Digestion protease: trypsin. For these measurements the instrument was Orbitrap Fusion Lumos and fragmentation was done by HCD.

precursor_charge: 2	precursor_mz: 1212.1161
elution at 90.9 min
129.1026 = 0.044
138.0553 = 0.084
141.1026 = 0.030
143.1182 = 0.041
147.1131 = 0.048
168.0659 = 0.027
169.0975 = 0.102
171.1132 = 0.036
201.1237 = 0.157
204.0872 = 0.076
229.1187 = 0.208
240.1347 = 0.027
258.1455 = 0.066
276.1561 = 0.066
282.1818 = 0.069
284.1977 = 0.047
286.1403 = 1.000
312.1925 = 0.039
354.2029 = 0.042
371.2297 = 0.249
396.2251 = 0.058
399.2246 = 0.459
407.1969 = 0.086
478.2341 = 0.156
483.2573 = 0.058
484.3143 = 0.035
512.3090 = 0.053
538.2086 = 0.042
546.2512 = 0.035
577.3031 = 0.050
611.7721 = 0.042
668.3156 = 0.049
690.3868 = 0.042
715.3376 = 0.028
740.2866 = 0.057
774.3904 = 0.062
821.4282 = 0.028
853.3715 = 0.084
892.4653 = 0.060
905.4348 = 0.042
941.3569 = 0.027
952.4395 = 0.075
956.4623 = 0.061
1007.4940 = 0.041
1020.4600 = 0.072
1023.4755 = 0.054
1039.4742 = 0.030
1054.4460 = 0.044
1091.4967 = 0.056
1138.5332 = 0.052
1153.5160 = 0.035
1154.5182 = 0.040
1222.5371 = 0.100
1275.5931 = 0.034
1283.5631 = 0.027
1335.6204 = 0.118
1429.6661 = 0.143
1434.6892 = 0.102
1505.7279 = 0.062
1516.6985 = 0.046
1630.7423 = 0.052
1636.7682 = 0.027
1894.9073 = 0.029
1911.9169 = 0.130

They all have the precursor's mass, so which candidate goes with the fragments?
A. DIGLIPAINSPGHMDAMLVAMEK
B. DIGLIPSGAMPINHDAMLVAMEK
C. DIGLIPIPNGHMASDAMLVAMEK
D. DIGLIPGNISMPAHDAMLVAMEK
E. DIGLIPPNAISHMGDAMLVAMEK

Option: A; peptide: DIGLIPAINSPGHMDAMLVAMEK. Matching b and y ions: 21 for A, 15 for B, 15 for C, 15 for D and 15 for E.

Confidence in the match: almost certain, 99%
Assigned peaks: b3 (286.14); b4 (399.22); a4 (371.23); b2 (229.12); a2 (201.12); y4 (478.23); y13 (1429.67); y18 (1911.92); PA internal (169.10); y3 (407.20); IPA internal (282.18); a3 (258.15); y2 (276.16); y18(2+) (956.46); y8 (892.47); PAIN internal (396.23); PAINS internal (483.26); b5 (512.31); y15 (1630.74); y10 (1138.53); y5 (577.30); y1 (147.11); IGL internal (284.20); y14 (1516.70); y1-H2O (129.10); PGHMD internal (538.21); y6 (690.39); y9 (1007.49); IG-CO internal (143.12); IG internal (171.11); a5 (484.31); y11 (1275.59); PA-CO internal (141.10); y7 (821.43); y13(2+) (715.34)